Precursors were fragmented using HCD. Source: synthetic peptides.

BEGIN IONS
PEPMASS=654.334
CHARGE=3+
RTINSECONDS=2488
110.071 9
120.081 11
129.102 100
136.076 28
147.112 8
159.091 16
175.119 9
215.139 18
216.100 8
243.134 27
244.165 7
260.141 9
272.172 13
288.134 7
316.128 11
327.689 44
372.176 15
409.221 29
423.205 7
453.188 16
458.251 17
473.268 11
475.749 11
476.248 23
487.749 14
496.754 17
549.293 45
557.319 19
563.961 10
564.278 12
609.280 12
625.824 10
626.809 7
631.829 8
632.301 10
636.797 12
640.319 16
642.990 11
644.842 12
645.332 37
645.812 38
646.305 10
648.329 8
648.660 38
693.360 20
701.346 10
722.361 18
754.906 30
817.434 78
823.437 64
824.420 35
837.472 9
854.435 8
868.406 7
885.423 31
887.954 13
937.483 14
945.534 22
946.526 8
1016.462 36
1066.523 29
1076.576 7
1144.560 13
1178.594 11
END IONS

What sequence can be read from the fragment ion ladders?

Precursor neutral mass is 1959.980 Da (m/z 654.334, charge state 3+).

y series, read from the C-terminus, beginning at water plus a proton (19.018):
y1 175.119: +156.101 = R
y2 272.172: +97.053 = P
y3 458.251: +186.079 = W
y4 557.319: +99.068 = V
y6 817.434: +260.115 = a gap that fits L/I + M(+15.99), or P + Y (order open)
y7 945.534: +128.100 = K
y8 1076.576: +131.042 = M
What is left from the last y ion to MH+: 884.41 = a stretch of undetermined residues

We read the b series from the N-terminus, starting from a proton (1.007):
b2 316.128: +315.121 = a gap that fits E + W (order open)
b3 453.188: +137.060 = H
b? 609.280: +156.092 = a gap that fits R, or G + V (order open)
b? 722.361: +113.081 = L/I
b? 885.423: +163.062 = Y
b? 1016.462: +131.039 = M
b? 1144.560: +128.098 = K

These singly charged ions give only part of the sequence: <gap 315.121>H<gap 156.092>LYMK<gap 260.115>VWPR. Leu and Ile weigh the same, so both are written L.

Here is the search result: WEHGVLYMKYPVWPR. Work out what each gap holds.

WE weighs 315.122, for the gap of 315.121.
GV weighs 156.090, for the gap of 156.092.
YP weighs 260.116, for the gap of 260.115.
The whole peptide comes to 1959.982 Da, against 1959.980 measured.

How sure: 99%
Fragment assignments: 175.119 (y1), 272.172 (y2), 458.251 (y3), 557.319 (y4), 327.689 (y5++), 817.434 (y6), 409.221 (y6++), 945.534 (y7), 473.268 (y7++), 1076.576 (y8), 754.906 (y12++), 823.437 (y13++), 549.293 (y13+++), 887.954 (y14++), 316.128 (b2), 453.188 (b3), 609.280 (b5), 722.361 (b6), 885.423 (b7), 1016.462 (b8), 1144.560 (b9), 288.134 (a2), 648.329 (parent-H2O+++), 648.660 (parent-NH3+++), 260.141 (MK internal), 423.205 (YMK internal), 110.071 (immonium H), 136.076 (immonium Y), 159.091 (immonium W)